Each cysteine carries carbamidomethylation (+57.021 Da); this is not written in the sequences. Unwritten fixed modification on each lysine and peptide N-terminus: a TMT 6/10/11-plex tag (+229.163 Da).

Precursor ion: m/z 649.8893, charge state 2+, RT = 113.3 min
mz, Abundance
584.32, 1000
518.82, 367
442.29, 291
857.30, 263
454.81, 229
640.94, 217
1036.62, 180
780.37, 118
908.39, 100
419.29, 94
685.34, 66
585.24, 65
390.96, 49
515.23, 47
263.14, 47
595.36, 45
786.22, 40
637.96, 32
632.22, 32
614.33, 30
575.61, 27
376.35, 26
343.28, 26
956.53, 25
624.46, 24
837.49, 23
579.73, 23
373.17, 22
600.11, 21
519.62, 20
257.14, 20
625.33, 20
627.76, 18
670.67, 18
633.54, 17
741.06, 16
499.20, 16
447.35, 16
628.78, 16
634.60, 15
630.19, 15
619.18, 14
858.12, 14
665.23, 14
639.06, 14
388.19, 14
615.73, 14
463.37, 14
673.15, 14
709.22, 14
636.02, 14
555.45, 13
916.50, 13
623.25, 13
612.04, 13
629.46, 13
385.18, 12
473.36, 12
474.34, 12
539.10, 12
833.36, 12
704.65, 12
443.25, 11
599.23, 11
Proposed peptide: IVPLQGAQML, firm
Elemental formula: C56[13C]4H104N13[15N]O15S; Bonds covered: 6 of 9; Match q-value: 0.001; From protein: Glycine N-acyltransferase (Glyat, Q91XE0); Protein positions: 2-11; Protein's organism: Mus musculus; Observed mass: 1297.764 Da
What each peak is: y5 = 518.82, b2 = 442.29, y8 = 857.30, precursor-H2O++ = 640.94, b8 = 1036.62, b5 = 780.37, b7 = 908.39, y3 = 390.96, y2 = 263.14, b1 = 343.28, y9 = 956.53, a4 = 624.46, b6 = 837.49, y3-H2O = 373.17, y8 M+1 = 858.12, b2 M+1 = 443.25

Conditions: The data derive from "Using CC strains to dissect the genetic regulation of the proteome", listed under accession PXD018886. Species of origin: Mus musculus. The sample: material: liver; strain: Collaborative Cross inbred strains (mixed); mixed: 10 Collaborative Cross mice of both sexes plus pooled reference channel. Proteins were digested with trypsin. MS2 spectra: CID, acquired on Orbitrap Fusion Lumos. Fragment masses are of low resolution, good to about 0.5 m/z.